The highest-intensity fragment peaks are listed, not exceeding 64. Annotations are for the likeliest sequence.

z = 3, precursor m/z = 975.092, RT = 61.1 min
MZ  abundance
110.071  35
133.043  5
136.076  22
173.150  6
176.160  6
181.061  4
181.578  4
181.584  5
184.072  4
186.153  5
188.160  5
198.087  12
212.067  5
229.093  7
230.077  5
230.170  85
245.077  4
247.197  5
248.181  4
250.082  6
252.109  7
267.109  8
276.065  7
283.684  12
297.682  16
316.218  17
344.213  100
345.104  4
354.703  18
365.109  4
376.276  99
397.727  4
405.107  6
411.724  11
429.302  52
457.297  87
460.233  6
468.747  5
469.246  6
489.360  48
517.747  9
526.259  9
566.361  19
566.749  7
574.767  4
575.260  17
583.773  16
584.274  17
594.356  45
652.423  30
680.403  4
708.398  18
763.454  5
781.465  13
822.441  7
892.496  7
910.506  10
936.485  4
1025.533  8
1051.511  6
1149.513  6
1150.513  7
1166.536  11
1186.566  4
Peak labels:
- 376.276: y1 +K(+229.16)
- 489.360: y2 +I
- 652.423: y3 +Y
- 781.465: y4 +E
- 910.506: y5 +E
- 1025.533: y6 +D
- 344.213: b1 +(+229.16)-N
- 457.297: b2 +I
- 594.356: b3 +H
- 297.682: b3 2+
- 708.398: b4 +N
- 354.703: b4 2+
- 822.441: b5 +N
- 411.724: b5 2+
- 936.485: b6 +N
- 468.747: b6 2+
- 1051.511: b7 +D
- 526.259: b7 2+
- 1166.536: b8 +D
- 583.773: b8 2+
- 763.454: y4-H2O
- 892.496: y5-H2O
- 460.233: b6-NH3 2+
- 517.747: b7-NH3 2+
- 1149.513: b8-NH3
- 574.767: b8-H2O 2+
- 575.260: b8-NH3 2+
- 316.218: a1
- 429.302: a2
- 566.361: a3
- 680.403: a4
- 229.093: int NN
- 230.077: int ND
- 245.077: int DE
- 252.109: int HN
- 276.065: int C(+57.02)D
- 345.104: int NDD
- 405.107: int C(+57.02)DE
- 110.071: immonium H
- 133.043: immonium C(cam)
- 136.076: immonium Y
- 230.170: tag ion
- 469.246: b6 2+ iso1
- 584.274: b8 2+ iso1
- 1150.513: b8-NH3 iso1
Possible sequences:
  (+229.16)-NIHNNNDDYNT(+79.97)NC(+57.02)DEEYIK(+229.16) (possible)
  (+229.16)-NIHNNNDDY(+79.97)NTNC(+57.02)DEEYIK(+229.16) (possible)
Protein match: Proteasome activator complex subunit 4, putative (PF3D7_0812100, Q8IAV6)
Species: Plasmodium falciparum
Neutral mass: 2922.254 Da

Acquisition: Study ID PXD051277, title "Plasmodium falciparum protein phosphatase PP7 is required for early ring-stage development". The biological material was derived from Plasmodium falciparum 3D7. The study examines the role of the calcium-dependent phosphatase PP7 in asexual blood-stage Plasmodium falciparum using a rapamycin-inducible DiCre gene disruption line. Schizonts from vehicle (DMSO) and rapamycin-treated PP7-HA:loxP parasites (five replicates each) were pooled into one TMT10plex set for phosphoproteomics, so each run mixes both conditions. Conditions of this sample: strain: 3D7 DiCre PP7-HA:loxP; material: schizonts (saponin-lysed parasite pellet); medium: RPMI 1640 with Albumax II in human erythrocytes; extract: SMOAC phosphopeptide enrichment, basic reversed-phase fractionation; tmt channels: vehicle (DMSO) vs rapamycin-induced PP7 disruption, 5 each; fraction: fraction 4. The proteins had been digested by trypsin. The spectra come from Orbitrap Eclipse, and fragmentation was by HCD.